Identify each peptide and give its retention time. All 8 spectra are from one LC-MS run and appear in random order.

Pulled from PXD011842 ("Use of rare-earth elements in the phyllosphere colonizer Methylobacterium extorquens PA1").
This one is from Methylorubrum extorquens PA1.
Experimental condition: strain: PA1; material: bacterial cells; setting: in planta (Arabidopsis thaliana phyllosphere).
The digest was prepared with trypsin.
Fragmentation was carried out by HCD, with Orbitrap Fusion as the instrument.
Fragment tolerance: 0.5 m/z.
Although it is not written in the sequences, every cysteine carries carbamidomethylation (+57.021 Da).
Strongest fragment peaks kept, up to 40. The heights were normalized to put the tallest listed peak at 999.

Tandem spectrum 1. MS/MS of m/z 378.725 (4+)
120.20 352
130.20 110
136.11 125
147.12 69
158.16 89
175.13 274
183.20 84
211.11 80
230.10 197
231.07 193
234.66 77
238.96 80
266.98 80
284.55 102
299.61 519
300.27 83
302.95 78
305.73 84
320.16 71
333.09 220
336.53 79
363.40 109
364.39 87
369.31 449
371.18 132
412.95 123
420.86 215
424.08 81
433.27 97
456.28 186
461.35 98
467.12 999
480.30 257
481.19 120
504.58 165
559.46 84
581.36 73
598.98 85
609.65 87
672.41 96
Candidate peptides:
#1 LYRAPALEARPVR (0.99)
Labelled peaks: 467.12 -> y12+++, 299.61 -> y5++, 175.13 -> y1, 420.86 -> y7++, 456.28 -> y8++, 371.18 -> y3, 136.11 -> imm. Y, 433.27 -> b3, 672.41 -> b6, 581.36 -> y5-NH3
RT (min): 30.8

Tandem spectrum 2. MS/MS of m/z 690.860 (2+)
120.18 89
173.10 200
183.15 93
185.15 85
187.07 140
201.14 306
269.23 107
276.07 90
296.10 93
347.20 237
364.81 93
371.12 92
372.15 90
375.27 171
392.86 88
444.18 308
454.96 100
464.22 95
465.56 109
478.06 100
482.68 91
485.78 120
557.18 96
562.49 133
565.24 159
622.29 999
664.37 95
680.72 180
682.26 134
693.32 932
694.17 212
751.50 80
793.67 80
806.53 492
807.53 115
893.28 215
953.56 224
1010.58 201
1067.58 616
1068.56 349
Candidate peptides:
#1 ISIGGFIAGSDSTR (0.99)
Labelled peaks: 622.29 -> y6, 693.32 -> y7, 1067.58 -> y11, 806.53 -> y8, 1068.56 -> y11 13C, 201.14 -> b2, 347.20 -> y7++, 953.56 -> y9, 694.17 -> y7 13C, 1010.58 -> y10, 173.10 -> a2, 565.24 -> y5, 807.53 -> y8 13C, 183.15 -> b2-H2O, 371.12 -> b4, 276.07 -> y2, 120.18 -> imm. F
RT (min): 66.4

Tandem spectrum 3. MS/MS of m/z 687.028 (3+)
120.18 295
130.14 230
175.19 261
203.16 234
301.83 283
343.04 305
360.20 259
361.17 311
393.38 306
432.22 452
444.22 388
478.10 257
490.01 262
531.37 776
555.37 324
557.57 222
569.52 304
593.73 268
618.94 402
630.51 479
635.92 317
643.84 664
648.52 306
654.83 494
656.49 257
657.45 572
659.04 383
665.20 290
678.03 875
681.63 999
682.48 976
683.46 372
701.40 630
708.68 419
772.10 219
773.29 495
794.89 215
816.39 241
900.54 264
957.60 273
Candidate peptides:
#1 AMLGALSPFDVGQAAVVAGER (0.99)
Labelled peaks: 531.37 -> y5, 701.40 -> y7, 630.51 -> y6, 432.22 -> y4, 708.68 -> y14++, 444.22 -> b5, 361.17 -> y3, 120.18 -> imm. F, 957.60 -> y10, 900.54 -> y9, 175.19 -> y1, 203.16 -> b2
RT (min): 91.0

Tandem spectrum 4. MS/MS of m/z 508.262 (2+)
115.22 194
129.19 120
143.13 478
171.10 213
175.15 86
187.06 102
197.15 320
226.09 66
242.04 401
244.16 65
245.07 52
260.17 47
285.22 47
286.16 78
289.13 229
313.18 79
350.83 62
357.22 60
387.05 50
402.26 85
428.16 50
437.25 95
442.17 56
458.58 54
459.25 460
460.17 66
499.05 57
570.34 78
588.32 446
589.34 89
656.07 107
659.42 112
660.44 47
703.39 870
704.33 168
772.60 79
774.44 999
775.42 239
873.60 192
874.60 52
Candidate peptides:
#1 AAVADEGLGGR (0.99)
Labelled peaks: 774.44 -> y8, 703.39 -> y7, 143.13 -> b2, 459.25 -> y5, 588.32 -> y6, 242.04 -> b3, 775.42 -> y8 13C, 289.13 -> y3, 115.22 -> a2, 873.60 -> y9, 704.33 -> y7 13C, 437.25 -> y9++, 589.34 -> y6 13C, 175.15 -> y1, 402.26 -> y4, 313.18 -> b4, 570.34 -> y6-H2O, 460.17 -> y5 13C, 442.17 -> y5-NH3, 874.60 -> y9 13C, 428.16 -> b5, 285.22 -> a4
RT (min): 24.7

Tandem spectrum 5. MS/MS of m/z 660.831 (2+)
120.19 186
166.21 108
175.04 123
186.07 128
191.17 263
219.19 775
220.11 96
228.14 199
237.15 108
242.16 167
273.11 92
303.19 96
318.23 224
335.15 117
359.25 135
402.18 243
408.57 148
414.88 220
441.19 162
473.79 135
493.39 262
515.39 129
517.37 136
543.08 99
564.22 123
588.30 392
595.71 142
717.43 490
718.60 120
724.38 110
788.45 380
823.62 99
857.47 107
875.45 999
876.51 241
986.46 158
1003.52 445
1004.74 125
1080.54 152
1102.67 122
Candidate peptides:
#1 FAVQSAEADVQR (0.99)
Labelled peaks: 875.45 -> y8, 219.19 -> b2, 717.43 -> y6, 1003.52 -> y9, 588.30 -> y5, 788.45 -> y7, 191.17 -> a2, 493.39 -> y9-H2O++, 402.18 -> y3, 876.51 -> y8 13C, 318.23 -> b3, 986.46 -> y9-NH3, 517.37 -> y4, 359.25 -> y6++, 515.39 -> b5-H2O, 175.04 -> y1, 1102.67 -> y10, 718.60 -> y6 13C, 857.47 -> y8-H2O, 303.19 -> y2
RT (min): 39.7

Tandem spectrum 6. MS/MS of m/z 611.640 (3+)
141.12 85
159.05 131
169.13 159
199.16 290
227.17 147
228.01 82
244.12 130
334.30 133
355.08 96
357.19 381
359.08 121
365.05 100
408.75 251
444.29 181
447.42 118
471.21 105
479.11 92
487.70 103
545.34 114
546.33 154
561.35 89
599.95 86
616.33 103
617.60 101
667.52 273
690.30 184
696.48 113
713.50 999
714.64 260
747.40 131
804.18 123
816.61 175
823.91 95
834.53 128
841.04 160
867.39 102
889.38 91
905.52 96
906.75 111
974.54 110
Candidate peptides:
#1 RLSFGEGSASQPAWSPR (0.99)
Labelled peaks: 713.50 -> y6, 357.19 -> b3, 714.64 -> y6 13C, 408.75 -> b8-H2O++, 690.30 -> b6, 444.29 -> b9-H2O++, 159.05 -> imm. W, 747.40 -> b7, 834.53 -> b8, 359.08 -> y3, 545.34 -> y4, 616.33 -> y5, 487.70 -> b10-H2O++, 905.52 -> b9, 561.35 -> b5
RT (min): 48.9

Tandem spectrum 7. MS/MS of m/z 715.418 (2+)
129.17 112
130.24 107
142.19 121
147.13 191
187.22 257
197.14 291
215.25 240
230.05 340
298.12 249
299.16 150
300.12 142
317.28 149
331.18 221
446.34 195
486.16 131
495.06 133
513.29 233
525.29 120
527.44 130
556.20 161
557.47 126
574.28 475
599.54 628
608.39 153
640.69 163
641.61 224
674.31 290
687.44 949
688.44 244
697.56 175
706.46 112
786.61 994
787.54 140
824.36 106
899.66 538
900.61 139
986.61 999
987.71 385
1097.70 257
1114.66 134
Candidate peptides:
#1 LTTQSLVIQDALK (0.99)
Labelled peaks: 986.61 -> y9, 786.61 -> y7, 687.44 -> y6, 599.54 -> y11-H2O++, 899.66 -> y8, 574.28 -> y5, 987.71 -> y9 13C, 197.14 -> b2-H2O, 1097.70 -> y10-NH3, 187.22 -> a2, 298.12 -> b3-H2O, 688.44 -> y6 13C, 215.25 -> b2, 513.29 -> b5-H2O, 331.18 -> y3, 446.34 -> y4, 147.13 -> y1, 608.39 -> y11++, 787.54 -> y7 13C, 900.61 -> y8 13C, 1114.66 -> y10, 706.46 -> p-H2O++, 129.17 -> y1-H2O
RT (min): 64.5

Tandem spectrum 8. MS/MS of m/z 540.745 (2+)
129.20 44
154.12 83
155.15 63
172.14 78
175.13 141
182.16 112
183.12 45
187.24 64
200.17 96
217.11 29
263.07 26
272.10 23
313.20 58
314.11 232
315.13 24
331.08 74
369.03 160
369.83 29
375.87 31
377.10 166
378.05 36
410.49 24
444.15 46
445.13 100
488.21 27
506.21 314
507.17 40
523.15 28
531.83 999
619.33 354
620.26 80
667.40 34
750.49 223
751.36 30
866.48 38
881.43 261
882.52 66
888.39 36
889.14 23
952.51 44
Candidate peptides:
#1 QAMMLESDR (0.99)
Labelled peaks: 531.83 -> p-H2O++, 619.33 -> y5, 506.21 -> y4, 881.43 -> y7, 314.11 -> b3-NH3, 750.49 -> y6, 377.10 -> y3, 175.13 -> y1, 182.16 -> b2-H2O, 445.13 -> b4-NH3, 200.17 -> b2, 620.26 -> y5 13C, 172.14 -> a2, 331.08 -> b3, 882.52 -> y7 13C, 313.20 -> b3-H2O, 444.15 -> b4-H2O, 952.51 -> y8, 507.17 -> y4 13C, 888.39 -> b8-H2O, 378.05 -> y3 13C, 375.87 -> y6++, 751.36 -> y6 13C, 488.21 -> y4-H2O, 272.10 -> y2-H2O
RT (min): 32.3